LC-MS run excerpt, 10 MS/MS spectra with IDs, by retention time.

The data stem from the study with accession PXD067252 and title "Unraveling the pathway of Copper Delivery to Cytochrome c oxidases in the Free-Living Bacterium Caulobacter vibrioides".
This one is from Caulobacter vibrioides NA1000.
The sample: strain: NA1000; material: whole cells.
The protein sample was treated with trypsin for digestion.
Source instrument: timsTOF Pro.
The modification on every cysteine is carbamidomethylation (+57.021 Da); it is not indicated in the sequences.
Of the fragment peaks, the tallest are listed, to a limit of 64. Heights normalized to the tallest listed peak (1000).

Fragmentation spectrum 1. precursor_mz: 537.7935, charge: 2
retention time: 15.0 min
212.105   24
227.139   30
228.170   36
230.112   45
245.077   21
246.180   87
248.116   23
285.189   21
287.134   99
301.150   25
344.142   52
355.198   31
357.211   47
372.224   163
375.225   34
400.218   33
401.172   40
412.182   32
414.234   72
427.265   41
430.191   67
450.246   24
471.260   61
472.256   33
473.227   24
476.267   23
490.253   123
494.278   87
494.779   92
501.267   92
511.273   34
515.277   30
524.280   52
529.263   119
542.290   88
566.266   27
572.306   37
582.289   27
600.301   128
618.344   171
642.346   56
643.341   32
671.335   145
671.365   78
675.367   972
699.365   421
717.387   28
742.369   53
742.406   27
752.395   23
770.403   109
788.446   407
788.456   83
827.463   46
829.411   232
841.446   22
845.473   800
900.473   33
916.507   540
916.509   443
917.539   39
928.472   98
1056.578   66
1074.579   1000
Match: SAAGLGKDEVK (near certain)
Modified residues: none | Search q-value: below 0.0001
Peak labels:
212.105,b3-18
228.170,y2-18
230.112,b3
245.077,internal DE
246.180,y2
287.134,b4
301.150,internal GKD
357.211,y3-18
372.224,a5
375.225,y3
400.218,b5
414.234,y8-18(2+)
430.191,internal GKDE
450.246,y9-17(2+)
473.227,y4-17
490.253,y4
494.278,y10(2+)
494.779,y10(2+)+i
618.344,y5
675.367,y6
788.456,y7
827.463,y8-18
829.411,b9
845.473,y8
900.473,a10
916.509,y9
928.472,b10
1074.579,prec

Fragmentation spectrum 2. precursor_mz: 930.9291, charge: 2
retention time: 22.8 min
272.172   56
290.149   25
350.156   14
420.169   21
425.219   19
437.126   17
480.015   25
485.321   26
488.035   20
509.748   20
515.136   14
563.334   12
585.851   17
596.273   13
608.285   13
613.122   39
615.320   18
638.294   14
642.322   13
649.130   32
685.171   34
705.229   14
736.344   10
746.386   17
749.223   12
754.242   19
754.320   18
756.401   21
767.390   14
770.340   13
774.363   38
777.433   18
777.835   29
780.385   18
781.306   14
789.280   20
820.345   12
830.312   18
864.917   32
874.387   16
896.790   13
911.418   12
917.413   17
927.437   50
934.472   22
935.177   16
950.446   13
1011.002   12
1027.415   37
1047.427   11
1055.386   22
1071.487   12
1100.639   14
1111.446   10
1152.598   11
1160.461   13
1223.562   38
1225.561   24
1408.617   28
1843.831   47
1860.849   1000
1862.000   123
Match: AFAYGQGPSAHCAAAEPR (very likely)
Modified residues: only the fixed ones | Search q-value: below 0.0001
Peak labels:
272.172,y2
290.149,b3
638.294,b6
774.363,y7
777.835,y15-17(2+)
911.418,y8
950.446,b10
1223.562,y12
1408.617,y14
1860.849,prec

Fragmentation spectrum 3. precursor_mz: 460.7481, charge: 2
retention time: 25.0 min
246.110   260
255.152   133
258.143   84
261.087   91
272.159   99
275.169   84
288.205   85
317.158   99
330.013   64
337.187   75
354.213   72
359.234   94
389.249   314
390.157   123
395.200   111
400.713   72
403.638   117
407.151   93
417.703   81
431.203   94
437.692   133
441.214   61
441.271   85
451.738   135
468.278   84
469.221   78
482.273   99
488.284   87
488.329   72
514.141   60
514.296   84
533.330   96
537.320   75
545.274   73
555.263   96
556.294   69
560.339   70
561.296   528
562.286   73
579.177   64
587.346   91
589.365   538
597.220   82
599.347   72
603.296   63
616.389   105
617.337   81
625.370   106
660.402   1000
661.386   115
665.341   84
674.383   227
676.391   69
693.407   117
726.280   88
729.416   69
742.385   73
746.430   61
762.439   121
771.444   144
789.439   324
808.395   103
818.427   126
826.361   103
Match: MEATVLTR (very likely)
Modified residues: none | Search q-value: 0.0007
Peak labels:
261.087,b2
272.159,internal ATV
389.249,y3
451.738,prec-18(2+)
589.365,y5
660.402,y6
771.444,y7-18
789.439,y7

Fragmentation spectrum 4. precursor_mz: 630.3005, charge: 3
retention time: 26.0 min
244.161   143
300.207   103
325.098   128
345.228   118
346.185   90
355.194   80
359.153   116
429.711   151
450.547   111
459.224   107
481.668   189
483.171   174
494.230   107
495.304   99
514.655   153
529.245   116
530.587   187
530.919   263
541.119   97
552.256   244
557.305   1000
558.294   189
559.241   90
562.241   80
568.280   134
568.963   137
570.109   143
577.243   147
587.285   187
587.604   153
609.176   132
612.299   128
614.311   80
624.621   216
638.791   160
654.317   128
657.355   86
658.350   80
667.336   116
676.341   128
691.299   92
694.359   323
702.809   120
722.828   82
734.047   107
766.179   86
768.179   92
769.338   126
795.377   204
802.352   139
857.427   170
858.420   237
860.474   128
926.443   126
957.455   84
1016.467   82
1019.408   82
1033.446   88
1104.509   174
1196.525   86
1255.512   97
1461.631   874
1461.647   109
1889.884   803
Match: GELKGEATMDYHPDGLR (near certain)
Modified residues: none | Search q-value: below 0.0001
Peak labels:
345.228,y3
459.224,b9(2+)
530.587,y14(3+)
530.919,y14(3+)+i
552.256,y9(2+)
557.305,y5
568.280,y15(3+)
614.311,b6
624.621,prec-17(3+)
667.336,b7-18
676.341,y6-18
694.359,y6
702.809,y12(2+)
795.377,y14(2+)
857.427,y7
1461.647,y13

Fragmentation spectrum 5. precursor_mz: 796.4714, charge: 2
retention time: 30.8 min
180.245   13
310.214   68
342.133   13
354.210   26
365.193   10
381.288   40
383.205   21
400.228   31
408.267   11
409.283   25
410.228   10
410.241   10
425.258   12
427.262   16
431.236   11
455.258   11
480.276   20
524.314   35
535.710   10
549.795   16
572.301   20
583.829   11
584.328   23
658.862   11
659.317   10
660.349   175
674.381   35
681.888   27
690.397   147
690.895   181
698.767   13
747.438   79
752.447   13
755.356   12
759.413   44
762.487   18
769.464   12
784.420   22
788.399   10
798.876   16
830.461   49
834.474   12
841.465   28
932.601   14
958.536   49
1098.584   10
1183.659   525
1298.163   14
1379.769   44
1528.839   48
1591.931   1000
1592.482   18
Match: VLPVPQKAVPYPQR (near certain)
Modified residues: none | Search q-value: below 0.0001
Peak labels:
310.214,b3
381.288,a4
383.205,y3-17
400.228,y3
408.267,b8-18(2+)
409.283,b4
583.829,y10-17(2+)
660.349,y5
681.888,y12-17(2+)
690.397,y12(2+)
690.895,y12(2+)+i
759.413,y6
762.487,b7
830.461,y7
932.601,b9
958.536,y8
1183.659,y10
1379.769,y12
1591.931,prec

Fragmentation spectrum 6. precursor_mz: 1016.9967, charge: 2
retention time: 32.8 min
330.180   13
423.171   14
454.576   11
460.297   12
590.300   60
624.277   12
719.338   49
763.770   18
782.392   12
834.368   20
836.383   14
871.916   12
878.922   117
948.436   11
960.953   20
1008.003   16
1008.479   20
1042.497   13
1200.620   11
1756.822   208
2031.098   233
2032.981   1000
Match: IYPNNAHYLIDEPNTMK (very likely)
Modified residues: none | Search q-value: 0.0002
Peak labels:
590.300,y5
719.338,y6
834.368,y7
878.922,y15(2+)
1008.003,prec-18(2+)
1008.479,prec-17(2+)
1756.822,y15
2032.981,prec

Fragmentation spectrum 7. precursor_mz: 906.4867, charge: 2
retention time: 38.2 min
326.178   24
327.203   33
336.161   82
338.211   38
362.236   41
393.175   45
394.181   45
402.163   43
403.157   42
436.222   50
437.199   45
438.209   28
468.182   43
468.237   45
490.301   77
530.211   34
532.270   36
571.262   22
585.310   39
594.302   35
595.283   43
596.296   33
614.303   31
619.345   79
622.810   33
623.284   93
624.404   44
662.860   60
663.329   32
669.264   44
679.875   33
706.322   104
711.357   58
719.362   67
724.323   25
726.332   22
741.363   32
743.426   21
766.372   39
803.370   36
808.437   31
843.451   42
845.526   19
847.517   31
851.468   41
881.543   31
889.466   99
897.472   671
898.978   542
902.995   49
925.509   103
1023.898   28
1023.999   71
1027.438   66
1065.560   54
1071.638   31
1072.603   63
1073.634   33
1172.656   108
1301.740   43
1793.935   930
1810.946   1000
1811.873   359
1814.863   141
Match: QPLDWTPELLEQSKK (very likely)
Modified residues: none | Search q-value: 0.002
Peak labels:
362.236,y3
436.222,b4-18
437.199,b4-17
490.301,y4
619.345,y5
623.284,b5-17
679.875,y11(2+)
724.323,b6-17
741.363,b6
845.526,y7
897.472,prec-18(2+)
1172.656,y10

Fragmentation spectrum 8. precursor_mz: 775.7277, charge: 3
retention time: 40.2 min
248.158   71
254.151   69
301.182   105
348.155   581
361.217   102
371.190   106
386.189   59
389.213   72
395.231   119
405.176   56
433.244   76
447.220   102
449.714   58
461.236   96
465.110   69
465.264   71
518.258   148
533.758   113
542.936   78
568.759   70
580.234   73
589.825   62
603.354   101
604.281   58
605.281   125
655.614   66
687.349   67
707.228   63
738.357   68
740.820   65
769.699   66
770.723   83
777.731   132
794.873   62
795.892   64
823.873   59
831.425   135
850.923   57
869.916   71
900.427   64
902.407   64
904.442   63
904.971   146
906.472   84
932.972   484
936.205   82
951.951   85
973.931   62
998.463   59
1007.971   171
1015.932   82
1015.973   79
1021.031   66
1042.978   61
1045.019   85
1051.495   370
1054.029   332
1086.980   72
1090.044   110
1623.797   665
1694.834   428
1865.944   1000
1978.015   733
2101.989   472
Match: FAEIGLAPVGDRFEHGFSFTK (very likely)
Modified residues: none | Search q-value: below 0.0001
Peak labels:
248.158,y2
254.151,internal PVG
348.155,b3
371.190,internal AEIG
395.231,y3
433.244,a4
461.236,b4
518.258,b5
932.972,y17(2+)
1045.019,y19-18(2+)
1054.029,y19(2+)
1090.044,b20(2+)
1623.797,y14
1694.834,y15
1978.015,y18

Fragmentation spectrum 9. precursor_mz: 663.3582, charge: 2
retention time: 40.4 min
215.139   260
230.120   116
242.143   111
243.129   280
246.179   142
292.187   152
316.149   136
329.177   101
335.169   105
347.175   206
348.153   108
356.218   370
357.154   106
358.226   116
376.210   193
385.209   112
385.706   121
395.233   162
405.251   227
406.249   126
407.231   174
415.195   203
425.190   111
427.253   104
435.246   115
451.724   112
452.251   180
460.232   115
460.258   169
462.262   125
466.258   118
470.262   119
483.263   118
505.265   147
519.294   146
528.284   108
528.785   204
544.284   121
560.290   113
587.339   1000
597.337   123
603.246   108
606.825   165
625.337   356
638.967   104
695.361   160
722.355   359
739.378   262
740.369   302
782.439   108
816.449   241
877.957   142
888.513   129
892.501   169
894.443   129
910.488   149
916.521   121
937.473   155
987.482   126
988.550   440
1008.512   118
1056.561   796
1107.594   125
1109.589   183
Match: YGPPPINPTAVTV (near certain)
Modified residues: none | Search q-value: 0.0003
Peak labels:
405.251,internal PPPI
415.195,b4
470.262,internal PTAVT
519.294,internal PPPIN
587.339,y6
597.337,a6
625.337,b6
722.355,b7-17
739.378,b7
937.473,b9
1008.512,b10
1107.594,b11

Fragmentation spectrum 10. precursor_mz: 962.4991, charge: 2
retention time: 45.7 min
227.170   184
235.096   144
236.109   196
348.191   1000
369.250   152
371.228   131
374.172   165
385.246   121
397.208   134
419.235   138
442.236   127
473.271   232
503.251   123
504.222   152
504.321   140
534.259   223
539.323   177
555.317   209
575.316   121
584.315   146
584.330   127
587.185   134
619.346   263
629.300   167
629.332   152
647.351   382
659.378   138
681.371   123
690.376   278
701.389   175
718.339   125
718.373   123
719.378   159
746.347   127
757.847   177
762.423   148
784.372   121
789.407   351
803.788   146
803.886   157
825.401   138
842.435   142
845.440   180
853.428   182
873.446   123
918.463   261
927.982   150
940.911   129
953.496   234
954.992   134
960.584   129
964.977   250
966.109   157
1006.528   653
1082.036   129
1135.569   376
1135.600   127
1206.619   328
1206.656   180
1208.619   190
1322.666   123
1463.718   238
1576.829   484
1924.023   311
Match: AYLIGEAAEPFSWTLAGK (very likely)
Modified residues: none | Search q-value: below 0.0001
Peak labels:
348.191,b3
371.228,y4-17
374.172,internal EPF
619.346,a6
629.332,b6-18
647.351,b6
718.373,b7
762.423,y7
789.407,b8
845.440,y16(2+)
918.463,b9
953.496,prec-18(2+)
1006.528,y9
1135.569,y10
1206.619,y11
1463.718,y14
1576.829,y15